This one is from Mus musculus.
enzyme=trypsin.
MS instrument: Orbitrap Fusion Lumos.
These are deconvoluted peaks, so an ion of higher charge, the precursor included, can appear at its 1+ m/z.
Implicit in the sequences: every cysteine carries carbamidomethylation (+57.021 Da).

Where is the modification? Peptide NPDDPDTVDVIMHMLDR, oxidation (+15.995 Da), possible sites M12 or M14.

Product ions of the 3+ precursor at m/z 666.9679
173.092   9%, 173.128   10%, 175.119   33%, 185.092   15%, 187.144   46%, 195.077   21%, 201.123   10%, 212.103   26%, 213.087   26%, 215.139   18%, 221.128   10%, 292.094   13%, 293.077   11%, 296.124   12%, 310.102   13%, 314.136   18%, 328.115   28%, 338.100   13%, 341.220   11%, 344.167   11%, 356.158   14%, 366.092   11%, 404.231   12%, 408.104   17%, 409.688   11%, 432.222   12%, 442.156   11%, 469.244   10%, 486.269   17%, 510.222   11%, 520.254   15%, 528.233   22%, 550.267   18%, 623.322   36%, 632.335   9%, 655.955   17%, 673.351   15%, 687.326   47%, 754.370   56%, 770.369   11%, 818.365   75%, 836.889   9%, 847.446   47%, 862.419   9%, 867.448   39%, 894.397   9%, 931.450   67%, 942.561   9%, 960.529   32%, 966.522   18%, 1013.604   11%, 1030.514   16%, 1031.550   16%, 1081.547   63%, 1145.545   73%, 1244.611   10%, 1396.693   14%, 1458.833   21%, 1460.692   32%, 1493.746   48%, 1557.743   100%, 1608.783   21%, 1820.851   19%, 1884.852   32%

The site turns out to be M14: NPDDPDTVDVIMHM(ox)LDR. Fits M14, not M12: y_5++ at 344.167, y_4 at 550.267 and y_5 at 687.326.

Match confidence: 99%
Fragment assignments: 173.128: int(TV-CO) | 175.119: y_1 | 185.092: int(PD-CO) | 195.077: b_2-NH3 | 201.123: int(TV) | 212.103: b_2 | 213.087: int(PD) | 296.124: int(PDT-H2O) | 310.102: b_3-NH3 | 314.136: int(PDT) | 328.115: int(PDD) | 344.167: y_5++ | 409.688: y_6++ | 442.156: b_4 | 486.269: y_4-CH4SO | 528.233: int(PDTVD) | 550.267: y_4 | 687.326: y_5 | 754.370: y_6-CH4SO | 770.369: y_13-H2O++ | 818.365: y_6 | 836.889: y_14++ | 867.448: y_7-CH4SO | 894.397: y_15++ | 931.450: y_7 | 966.522: y_8-CH4SO | 1030.514: y_8 | 1081.547: y_9-CH4SO | 1145.545: y_9 | 1244.611: y_10 | 1396.693: y_12-CH4SO | 1460.692: y_12 | 1493.746: y_13-CH4SO | 1557.743: y_13 | 1820.851: y_16-CH4SO | 1884.852: y_16